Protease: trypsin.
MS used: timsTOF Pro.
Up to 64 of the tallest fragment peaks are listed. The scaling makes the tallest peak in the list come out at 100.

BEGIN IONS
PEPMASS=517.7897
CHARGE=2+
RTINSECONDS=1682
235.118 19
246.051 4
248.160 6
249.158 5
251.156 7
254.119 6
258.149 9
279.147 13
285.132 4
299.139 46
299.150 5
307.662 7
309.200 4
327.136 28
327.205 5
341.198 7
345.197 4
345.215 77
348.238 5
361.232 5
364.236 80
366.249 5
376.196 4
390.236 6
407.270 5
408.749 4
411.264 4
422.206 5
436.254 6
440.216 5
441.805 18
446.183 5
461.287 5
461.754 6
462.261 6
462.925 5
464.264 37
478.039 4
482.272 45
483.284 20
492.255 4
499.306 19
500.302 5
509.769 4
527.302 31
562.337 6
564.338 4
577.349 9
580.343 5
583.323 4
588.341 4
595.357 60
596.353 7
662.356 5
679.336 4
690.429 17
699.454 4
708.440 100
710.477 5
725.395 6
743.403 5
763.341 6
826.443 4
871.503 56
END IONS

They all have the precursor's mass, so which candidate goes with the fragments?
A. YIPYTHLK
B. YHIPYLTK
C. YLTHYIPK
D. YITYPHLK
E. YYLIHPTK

E, YYLIHPTK. The matched b and y ions number 2 for A, 3 for B, 2 for C, 2 for D and 9 for E.

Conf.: secure
Labelled peaks: 248.160 -> y2; 345.215 -> y3; 482.272 -> y4; 595.357 -> y5; 708.440 -> y6; 871.503 -> y7; 436.254 -> y7^2; 327.136 -> b2; 440.216 -> b3; 327.205 -> y3-H2O; 464.264 -> y4-H2O; 577.349 -> y5-H2O; 690.429 -> y6-H2O; 422.206 -> b3-H2O; 299.139 -> a2; 235.118 -> HP internal; 364.236 -> LIH internal; 390.236 -> YLI internal; 461.287 -> LIHP internal